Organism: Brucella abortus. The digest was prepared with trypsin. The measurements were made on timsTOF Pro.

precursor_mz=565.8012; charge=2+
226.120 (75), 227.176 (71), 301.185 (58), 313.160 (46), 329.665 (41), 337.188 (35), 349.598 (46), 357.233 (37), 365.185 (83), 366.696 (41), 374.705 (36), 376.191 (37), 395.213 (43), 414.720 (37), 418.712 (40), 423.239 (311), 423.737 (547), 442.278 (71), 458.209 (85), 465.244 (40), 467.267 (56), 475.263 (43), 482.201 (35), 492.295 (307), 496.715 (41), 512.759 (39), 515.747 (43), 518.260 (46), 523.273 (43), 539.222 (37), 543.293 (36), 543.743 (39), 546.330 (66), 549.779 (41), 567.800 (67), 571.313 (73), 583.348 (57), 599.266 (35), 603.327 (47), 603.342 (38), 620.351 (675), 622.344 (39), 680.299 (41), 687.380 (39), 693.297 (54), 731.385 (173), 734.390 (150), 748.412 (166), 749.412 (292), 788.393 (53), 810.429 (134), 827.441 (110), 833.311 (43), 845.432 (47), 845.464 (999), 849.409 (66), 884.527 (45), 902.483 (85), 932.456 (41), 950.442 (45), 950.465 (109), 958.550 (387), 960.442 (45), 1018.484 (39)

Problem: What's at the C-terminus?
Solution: It is arginine (R).

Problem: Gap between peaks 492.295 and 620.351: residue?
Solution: Peak-to-peak difference 128.056; matches glutamine (Q), residue mass 128.059.

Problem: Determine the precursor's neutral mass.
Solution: The calculation (m/z − 1.00728) × 2 returns 1129.588 Da.

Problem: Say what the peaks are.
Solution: internal PQ 226.120; b4-H2O 365.185; y6(2+) 374.705; y7-NH3(2+) 414.720; y7(2+) 423.239; internal LPQQ 467.267; y4-NH3 475.263; y4 492.295; y5-NH3 603.327; y5 620.351; y6-NH3 731.385; y6 748.412; y7 845.464; y8 958.550

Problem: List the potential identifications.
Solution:
- GDLPQQGFIR (prob. 0.99)

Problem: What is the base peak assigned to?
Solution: The annotation at m/z 845.464 is y7, which stands for the last 7 residues (PQQGFIR), charge 1+.